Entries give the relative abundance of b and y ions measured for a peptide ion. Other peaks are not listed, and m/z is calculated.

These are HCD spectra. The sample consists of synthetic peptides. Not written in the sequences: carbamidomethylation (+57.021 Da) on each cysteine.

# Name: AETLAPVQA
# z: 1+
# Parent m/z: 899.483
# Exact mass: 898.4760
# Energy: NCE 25
# Peak m/z,int,Annotation
201.087,0.02,b2
218.114,0.16,y2
302.135,0.03,b3
414.235,1.00,y4
415.219,0.06,b4
485.272,0.18,y5
486.256,0.16,b5
583.309,0.03,b6
598.356,0.03,y6
682.377,0.07,b7
699.404,0.02,y7
810.436,0.07,b8

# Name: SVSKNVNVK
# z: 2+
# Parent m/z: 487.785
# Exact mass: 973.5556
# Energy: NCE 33
# Peak m/z,int,Annotation
147.113,0.82,y1
187.108,0.63,b2
246.181,0.10,y2
274.140,0.05,b3
351.219,0.05,y6^2+
360.224,0.18,y3
365.198,0.03,b7^2+
394.735,0.45,y7^2+
444.269,0.10,y8^2+
459.293,0.27,y4
516.278,0.06,b5
573.336,0.50,y5
615.346,0.14,b6
701.430,0.17,y6
729.389,0.10,b7
788.462,1.00,y7
828.457,0.06,b8

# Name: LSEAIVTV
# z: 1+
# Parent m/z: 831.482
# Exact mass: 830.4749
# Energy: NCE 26
# Peak m/z,int,Annotation
201.123,0.12,b2
219.134,0.12,y2
318.202,0.05,y3
330.166,0.07,b3
401.203,1.00,b4
514.287,0.58,b5
613.356,0.44,b6
714.403,0.28,b7

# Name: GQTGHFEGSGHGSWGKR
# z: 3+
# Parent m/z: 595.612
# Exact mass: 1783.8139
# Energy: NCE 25
# Peak m/z,int,Annotation
175.119,0.18,y1
186.087,0.26,b2
287.135,0.06,b3
344.156,0.02,b4
345.688,0.04,y6^2+
360.235,0.04,y3
414.217,0.11,y7^2+
442.728,0.05,y8^2+
481.215,0.11,b5
514.755,0.21,y10^2+
546.315,0.03,y4
548.234,0.28,b11^2+
576.745,0.09,b12^2+
579.276,0.12,y11^2+
620.260,0.07,b13^2+
628.284,0.04,b6
633.347,0.09,y5
652.810,0.29,y12^2+
690.368,0.32,y6
713.300,0.03,b14^2+
721.340,0.27,y13^2+
749.850,0.50,y14^2+
757.326,0.07,b7
800.374,1.00,y15^2+
805.858,0.17,b16^2+
827.427,0.02,y7
901.380,0.02,b9
958.401,0.09,b10
1028.502,0.02,y10

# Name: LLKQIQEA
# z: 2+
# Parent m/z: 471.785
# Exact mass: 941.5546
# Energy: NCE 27
# Peak m/z,int,Annotation
219.098,0.14,y2
227.175,0.31,b2
347.156,0.08,y3
355.270,0.03,b3
362.739,0.13,b6^2+
427.261,0.18,b7^2+
460.240,0.03,y4
483.329,0.26,b4
588.299,0.04,y5
596.413,0.27,b5
716.394,1.00,y6
724.472,0.28,b6
829.478,0.30,y7
853.514,0.04,b7

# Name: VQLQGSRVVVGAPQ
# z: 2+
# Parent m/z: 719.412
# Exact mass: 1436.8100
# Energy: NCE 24
# Peak m/z,int,Annotation
147.076,0.13,y1
228.134,0.07,b2
244.129,1.00,y2
315.166,0.04,y3
341.218,0.02,b3
372.188,0.07,y4
469.277,0.01,b4
471.256,0.05,y5
562.333,0.02,b11^2+
570.325,0.01,y6
597.851,0.02,b12^2+
967.568,0.08,b9
969.548,0.04,y10
1066.637,0.16,b10
1097.606,0.02,y11
1123.658,0.03,b11
1194.695,0.55,b12
1210.690,0.04,y12

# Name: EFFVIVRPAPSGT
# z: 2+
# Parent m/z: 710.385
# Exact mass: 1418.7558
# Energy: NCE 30
# Peak m/z,int,Annotation
120.066,0.04,y1
177.087,0.03,y2
264.119,0.01,y3
277.118,0.62,b2
361.172,0.34,y4
424.187,0.39,b3
432.209,0.02,y5
523.255,0.16,b4
529.262,0.16,y6
636.339,0.04,b5
685.363,0.35,y7
784.431,0.64,y8
891.509,0.17,b7
897.515,1.00,y9
996.584,0.48,y10
1059.599,0.12,b9
1143.652,0.30,y11
1243.683,0.01,b11
1300.705,0.01,b12

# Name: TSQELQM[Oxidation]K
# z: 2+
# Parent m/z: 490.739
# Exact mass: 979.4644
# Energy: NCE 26
# Peak m/z,int,Annotation
147.113,0.61,y1
189.087,0.61,b2
294.148,0.26,y2
396.700,0.36,y6^2+
422.207,0.28,y3
440.216,0.35,y7^2+
446.188,0.10,b4
535.291,0.56,y4
559.272,0.08,b5
664.333,1.00,y5
792.392,0.83,y6
879.424,0.26,y7

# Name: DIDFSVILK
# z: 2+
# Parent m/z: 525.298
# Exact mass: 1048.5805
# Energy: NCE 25
# Peak m/z,int,Annotation
147.113,0.03,y1
229.118,0.23,b2
260.197,0.03,y2
344.145,0.09,b3
373.281,0.03,y3
467.784,0.01,y8^2+
472.349,0.02,y4
559.381,0.09,y5
706.450,0.17,y6
821.477,1.00,y7

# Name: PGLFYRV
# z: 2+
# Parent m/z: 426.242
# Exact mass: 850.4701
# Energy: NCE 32
# Peak m/z,int,Annotation
155.081,0.35,b2
268.166,0.08,b3
274.187,0.02,y2
415.234,0.01,b4
437.251,0.12,y3
584.319,0.34,y4
697.403,0.24,y5
754.425,1.00,y6

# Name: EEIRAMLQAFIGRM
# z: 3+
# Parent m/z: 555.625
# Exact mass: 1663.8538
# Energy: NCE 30
# Peak m/z,int,Annotation
259.092,0.04,b2
312.170,0.10,y5^2+
363.181,0.63,y3
365.681,0.04,b6^2+
422.223,0.04,b7^2+
476.265,0.82,y4
486.253,0.11,b8^2+
521.771,0.05,b9^2+
599.315,0.05,b5
623.333,0.82,y5
647.350,0.05,y11^2+
694.370,1.00,y6
703.892,0.14,y12^2+
730.355,0.29,b6
768.413,0.04,y13^2+
822.429,0.23,y7
843.439,0.34,b7
935.513,0.04,y8
971.498,0.15,b8
1042.535,0.19,b9
1189.603,0.04,b10

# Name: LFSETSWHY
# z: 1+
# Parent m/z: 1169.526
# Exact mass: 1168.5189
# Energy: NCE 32
# Peak m/z,int,Annotation
261.160,0.09,b2
319.140,1.00,y2
348.192,0.07,b3
477.234,0.03,b4
505.219,0.18,y3
578.282,0.02,b5
592.251,0.12,y4
665.314,0.04,b6
693.299,0.11,y5
822.342,0.02,y6
851.393,0.03,b7
909.374,0.06,y7
988.452,0.10,b8
1056.442,0.02,y8

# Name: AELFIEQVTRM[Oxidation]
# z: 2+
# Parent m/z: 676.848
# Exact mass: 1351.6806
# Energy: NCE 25
# Peak m/z,int,Annotation
166.053,0.32,y1
201.087,0.78,b2
314.171,1.00,b3
322.154,0.29,y2
423.202,0.51,y3
446.731,0.07,y7^2+
461.239,0.60,b4
520.266,0.15,y8^2+
522.270,0.29,y4
574.324,0.22,b5
576.808,0.25,y9^2+
594.325,0.02,b10^2+
641.329,0.01,y10^2+
650.329,0.39,y5
703.366,0.08,b6
779.372,0.89,y6
831.425,0.05,b7
892.456,0.60,y7
930.493,0.06,b8
1031.541,0.02,b9
1039.524,0.38,y8
1152.608,0.10,y9
1187.642,0.12,b10

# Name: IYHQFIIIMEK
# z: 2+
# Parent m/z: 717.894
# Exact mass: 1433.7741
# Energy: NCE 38
# Peak m/z,int,Annotation
147.113,0.95,y1
276.155,0.49,y2
277.155,0.09,b2
401.716,0.03,b6^2+
407.196,0.83,y3
414.214,1.00,b3
520.280,0.49,y4
542.272,0.41,b4
579.821,0.29,y9^2+
580.320,0.15,b9^2+
633.364,0.31,y5
661.352,0.25,y10^2+
689.341,0.66,b5
746.448,0.14,y6
802.425,0.96,b6
893.516,0.35,y7
915.509,0.51,b7
1021.575,0.19,y8
1028.593,0.05,b8
1158.634,0.09,y9